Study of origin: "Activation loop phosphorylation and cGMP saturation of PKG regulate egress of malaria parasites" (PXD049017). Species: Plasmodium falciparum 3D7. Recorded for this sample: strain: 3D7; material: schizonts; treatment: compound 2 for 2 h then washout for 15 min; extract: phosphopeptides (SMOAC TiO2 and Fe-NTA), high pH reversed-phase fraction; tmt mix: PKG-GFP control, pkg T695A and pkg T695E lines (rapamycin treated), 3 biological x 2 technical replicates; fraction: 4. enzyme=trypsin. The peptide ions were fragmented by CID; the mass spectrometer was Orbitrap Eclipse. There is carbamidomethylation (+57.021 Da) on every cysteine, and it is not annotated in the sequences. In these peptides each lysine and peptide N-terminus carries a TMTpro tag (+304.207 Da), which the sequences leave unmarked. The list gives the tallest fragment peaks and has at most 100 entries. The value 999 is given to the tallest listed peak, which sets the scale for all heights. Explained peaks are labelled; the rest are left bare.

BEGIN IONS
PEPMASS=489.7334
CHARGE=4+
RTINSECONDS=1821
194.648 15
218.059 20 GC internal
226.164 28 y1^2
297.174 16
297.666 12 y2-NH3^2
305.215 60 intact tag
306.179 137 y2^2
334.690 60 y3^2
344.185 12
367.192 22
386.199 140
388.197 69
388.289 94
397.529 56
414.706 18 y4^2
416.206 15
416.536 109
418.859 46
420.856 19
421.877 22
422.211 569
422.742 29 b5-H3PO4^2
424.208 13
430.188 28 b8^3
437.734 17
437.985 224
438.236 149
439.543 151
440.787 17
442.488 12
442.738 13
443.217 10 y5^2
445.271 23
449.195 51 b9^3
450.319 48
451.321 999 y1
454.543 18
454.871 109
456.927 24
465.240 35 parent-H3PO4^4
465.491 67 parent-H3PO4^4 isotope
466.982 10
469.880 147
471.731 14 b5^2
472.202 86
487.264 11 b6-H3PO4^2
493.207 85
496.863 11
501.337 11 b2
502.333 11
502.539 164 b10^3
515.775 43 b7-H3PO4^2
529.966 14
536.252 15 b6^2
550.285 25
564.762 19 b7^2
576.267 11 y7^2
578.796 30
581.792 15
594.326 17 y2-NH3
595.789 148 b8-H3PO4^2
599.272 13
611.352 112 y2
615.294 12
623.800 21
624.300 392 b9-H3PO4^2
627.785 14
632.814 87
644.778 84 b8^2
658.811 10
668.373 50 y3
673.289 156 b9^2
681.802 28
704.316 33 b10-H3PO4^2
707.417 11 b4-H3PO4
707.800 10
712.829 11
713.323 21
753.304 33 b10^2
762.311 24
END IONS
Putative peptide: PVS[Phospho]HHEGCGCK
Certainty: confident
Next best: -
Molecular formula: C66[13C]14H129N20[15N]4O26PS2; Monoisotopic mass: 1954.9040 Da; Share of listed intensity explained: 52%; Bonds covered: 8 of 10; Precursor neutral mass: 1954.904 Da